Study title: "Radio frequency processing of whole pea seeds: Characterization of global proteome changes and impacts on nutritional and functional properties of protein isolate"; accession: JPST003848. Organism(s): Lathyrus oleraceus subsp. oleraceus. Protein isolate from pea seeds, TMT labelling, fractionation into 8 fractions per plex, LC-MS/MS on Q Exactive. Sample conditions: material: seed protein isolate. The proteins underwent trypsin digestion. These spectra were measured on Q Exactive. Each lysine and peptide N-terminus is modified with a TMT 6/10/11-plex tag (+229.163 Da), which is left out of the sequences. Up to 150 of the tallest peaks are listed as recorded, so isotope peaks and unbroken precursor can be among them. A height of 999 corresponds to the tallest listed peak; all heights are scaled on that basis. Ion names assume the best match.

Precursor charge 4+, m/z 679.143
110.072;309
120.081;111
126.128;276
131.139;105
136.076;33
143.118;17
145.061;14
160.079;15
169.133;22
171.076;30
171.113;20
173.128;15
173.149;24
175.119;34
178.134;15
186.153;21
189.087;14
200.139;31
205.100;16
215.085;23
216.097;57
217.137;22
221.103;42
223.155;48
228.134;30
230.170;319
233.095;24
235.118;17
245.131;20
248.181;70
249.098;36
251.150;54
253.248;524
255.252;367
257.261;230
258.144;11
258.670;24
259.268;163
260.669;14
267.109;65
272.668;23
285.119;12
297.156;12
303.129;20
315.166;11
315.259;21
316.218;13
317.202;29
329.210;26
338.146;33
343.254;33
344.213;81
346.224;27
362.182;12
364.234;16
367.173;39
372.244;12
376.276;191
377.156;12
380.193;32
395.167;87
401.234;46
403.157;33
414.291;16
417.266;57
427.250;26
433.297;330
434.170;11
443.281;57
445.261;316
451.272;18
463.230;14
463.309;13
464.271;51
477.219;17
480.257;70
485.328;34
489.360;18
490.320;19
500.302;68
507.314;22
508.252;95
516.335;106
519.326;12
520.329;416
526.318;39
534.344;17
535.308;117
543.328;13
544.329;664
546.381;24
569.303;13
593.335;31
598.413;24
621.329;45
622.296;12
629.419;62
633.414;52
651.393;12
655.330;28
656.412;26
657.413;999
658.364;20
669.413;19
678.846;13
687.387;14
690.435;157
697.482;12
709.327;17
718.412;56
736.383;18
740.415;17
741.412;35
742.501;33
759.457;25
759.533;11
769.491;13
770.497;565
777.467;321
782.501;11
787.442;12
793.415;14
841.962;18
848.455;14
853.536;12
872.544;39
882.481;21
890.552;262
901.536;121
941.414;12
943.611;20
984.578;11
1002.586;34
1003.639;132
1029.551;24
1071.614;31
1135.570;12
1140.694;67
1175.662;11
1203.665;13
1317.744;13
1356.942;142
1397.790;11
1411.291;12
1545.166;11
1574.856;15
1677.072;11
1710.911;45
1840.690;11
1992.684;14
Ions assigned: 110.072 (immonium H), 126.128 (reporter ion), 131.139 (reporter ion), 143.118 (internal-LG-28), 145.061 (internal-SG), 171.076 (internal-TS-18), 171.113 (internal-LG), 189.087 (internal-TS), 200.139 (internal-NL-28), 205.100 (internal-MT-28), 215.085 (internal-MT-18), 217.137 (internal-IM-28), 223.155 (internal-HL-28), 228.134 (internal-NL), 230.170 (whole tag), 233.095 (internal-MT), 245.131 (internal-IM), 249.098 (internal-EH-18), 251.150 (internal-HL), 258.144 (internal-LSG), 260.669 (y3^2), 267.109 (internal-EH), 285.119 (internal-TSN-18), 297.156 (internal-SNL-18), 303.129 (internal-TSN), 315.166 (internal-SNL), 316.218 (a1), 338.146 (internal-AEH), 344.213 (b1), 362.182 (internal-EHL-18), 364.234 (internal-HLL), 376.276 (y1), 380.193 (internal-EHL), 395.167 (internal-GAEH), 417.266 (a2), 427.250 (b2-18), 433.297 (y2), 434.170 (internal-MTSN), 445.261 (b2), 516.335 (a3), 520.329 (y3), 526.318 (b3-18), 544.329 (b3), 593.335 (y21^4), 629.419 (a4), 633.414 (y4), 657.413 (b4), 690.435 (y5), 742.501 (a5), 759.457 (y6-18), 770.497 (b5), 777.467 (y6), 872.544 (y7-18), 890.552 (y7), 901.536 (b6), 984.578 (b7-18), 1002.586 (b7), 1003.639 (y8), 1071.614 (b8-18), 1140.694 (y9), 1175.662 (a9), 1203.665 (b9), 1397.790 (y12), 1710.911 (b14)
Candidates:
#1 NTVIIMTSNLGAEHLLSGLSGK (99%)
Theoretical neutral mass: 2712.5250 Da; Share of listed intensity explained: 66%; Residues the ladder does not order: S8-N9, G11-E13